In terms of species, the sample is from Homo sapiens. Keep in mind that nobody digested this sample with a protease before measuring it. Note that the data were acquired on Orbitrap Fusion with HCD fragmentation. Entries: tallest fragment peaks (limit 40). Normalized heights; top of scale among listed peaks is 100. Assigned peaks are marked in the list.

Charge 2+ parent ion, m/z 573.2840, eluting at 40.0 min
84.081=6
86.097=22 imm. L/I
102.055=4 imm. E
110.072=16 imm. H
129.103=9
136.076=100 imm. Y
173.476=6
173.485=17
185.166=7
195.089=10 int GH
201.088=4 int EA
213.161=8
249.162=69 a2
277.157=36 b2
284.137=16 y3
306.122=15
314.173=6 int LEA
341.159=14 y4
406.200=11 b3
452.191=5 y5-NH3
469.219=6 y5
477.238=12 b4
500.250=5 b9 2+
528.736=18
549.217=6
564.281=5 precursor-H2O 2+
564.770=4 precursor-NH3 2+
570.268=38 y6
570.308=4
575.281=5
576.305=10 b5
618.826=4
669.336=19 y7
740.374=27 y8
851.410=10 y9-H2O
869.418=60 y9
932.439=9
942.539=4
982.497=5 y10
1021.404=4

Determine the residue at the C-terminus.
Alanine [A].

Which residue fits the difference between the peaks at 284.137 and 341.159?
It works out to 57.022, which fits glycine (G) (residue mass 57.021).

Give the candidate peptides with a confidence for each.
1. YLEAVTQGHGA: secure

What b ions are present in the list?
b2, b3, b4, b5 and b9.

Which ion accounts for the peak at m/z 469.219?
m/z 469.219: y5, the last 5 residues (QGHGA), charge 1+.